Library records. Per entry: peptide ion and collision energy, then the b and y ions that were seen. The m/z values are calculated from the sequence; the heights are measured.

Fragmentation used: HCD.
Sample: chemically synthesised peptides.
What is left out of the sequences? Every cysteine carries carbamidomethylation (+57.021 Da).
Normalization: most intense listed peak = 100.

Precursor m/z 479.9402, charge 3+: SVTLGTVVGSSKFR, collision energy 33
[175.1190,16] (y1+)
[187.1077,47] (b2+)
[269.1608,2] (y4++)
[288.1554,12] (b3+)
[322.1874,3] (y2+)
[341.1876,8] (y6++)
[390.7218,16] (y7++)
[440.2560,13] (y8++)
[490.7798,6] (y9++)
[519.2905,40] (y10++)
[537.3143,7] (y4+)
[559.3086,2] (b6+)
[575.8326,10] (y11++)
[624.3464,16] (y5+)
[626.3564,12] (y12++)
[681.3679,100] (y6+)
[780.4363,79] (y7+)
[879.5047,25] (y8+)
[980.5524,2] (y9+)
[1037.5739,33] (y10+)

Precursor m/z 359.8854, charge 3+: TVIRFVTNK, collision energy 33
[147.1128,76] (y1+)
[201.1234,34] (b2+)
[235.6579,3] (b4++)
[261.1557,40] (y2+)
[309.1921,4] (b5++)
[362.2034,27] (y3+)
[382.7243,10] (y6++)
[439.2664,100] (y7++)
[461.2718,7] (y4+)
[470.3085,12] (b4+)
[488.8005,23] (y8++)
[608.3402,10] (y5+)
[617.3770,60] (b5+)
[716.4454,22] (b6+)
[764.4413,11] (y6+)
[877.5254,3] (y7+)

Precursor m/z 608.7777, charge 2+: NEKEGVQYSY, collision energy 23
[182.0812,43] (y1+)
[244.0928,23] (b2+)
[269.1132,100] (y2+)
[329.1638,1] (b6++)
[372.1878,5] (b3+)
[393.1931,21] (b7++)
[432.1765,34] (y3+)
[474.7247,39] (b8++)
[501.2303,11] (b4+)
[518.2407,50] (b9++)
[551.7562,2] (y9++)
[558.2518,3] (b5+)
[560.2351,16] (y4+)
[657.3203,24] (b6+)
[659.3035,1] (y5+)
[716.3250,2] (y6+)
[785.3788,51] (b7+)
[845.3676,6] (y7+)
[948.4421,40] (b8+)
[973.4625,25] (y8+)
[1035.4741,15] (b9+)
[1102.5051,1] (y9+)

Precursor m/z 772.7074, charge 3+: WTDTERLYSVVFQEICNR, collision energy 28
[175.1190,5] (y1+)
[281.6419,1] (y4++)
[288.1343,10] (b2+)
[289.1619,10] (y2+)
[410.1925,7] (y6++)
[449.1925,33] (y3+)
[451.7220,1] (b7++)
[483.7267,20] (y7++)
[533.2536,9] (b8++)
[533.2609,9] (y8++)
[562.2766,48] (y4+)
[576.7697,15] (b9++)
[582.7952,3] (y9++)
[626.3038,14] (b10++)
[626.3112,14] (y10++)
[675.8381,9] (b11++)
[691.3192,80] (y5+)
[749.3723,3] (b12++)
[789.3526,3] (b6+)
[813.4016,3] (b13++)
[819.3777,76] (y6+)
[877.9229,4] (b14++)
[902.4366,6] (b7+)
[957.4805,8] (y15++)
[966.4462,100] (y7+)
[1014.9940,31] (y16++)
[1065.5000,57] (b8+)
[1065.5146,57] (y8+)
[1065.5178,57] (y17++)
[1152.5320,14] (b9+)
[1164.5830,6] (y9+)
[1251.6005,44] (b10+)
[1251.6150,44] (y10+)
[1350.6688,32] (b11+)
[1497.7373,6] (b12+)

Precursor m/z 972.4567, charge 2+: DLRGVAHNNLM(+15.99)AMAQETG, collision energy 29
[177.0870,11] (y2+)
[434.1881,12] (y4+)
[489.2492,27] (b9++)
[505.2253,10] (y5+)
[541.3093,17] (b5+)
[545.7913,23] (b10++)
[612.3464,26] (b6+)
[619.3090,74] (b11++)
[654.8275,100] (b12++)
[720.3477,54] (b13++)
[749.4053,27] (b7+)
[755.8663,50] (b14++)
[819.8956,31] (b15++)
[863.4482,14] (b8+)
[884.4169,48] (b16++)
[914.9433,18] (y17++)
[977.4911,19] (b9+)
[1090.5752,16] (b10+)

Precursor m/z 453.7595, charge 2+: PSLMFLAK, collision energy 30
[147.1128,19] (y1+)
[185.0921,26] (b2+)
[218.1499,23] (y2+)
[298.1761,12] (b3+)
[331.2340,15] (y3+)
[429.2166,7] (b4+)
[478.3024,21] (y4+)
[576.2850,10] (b5+)
[609.3429,26] (y5+)
[689.3691,4] (b6+)
[722.4269,40] (y6+)
[809.4590,100] (y7+)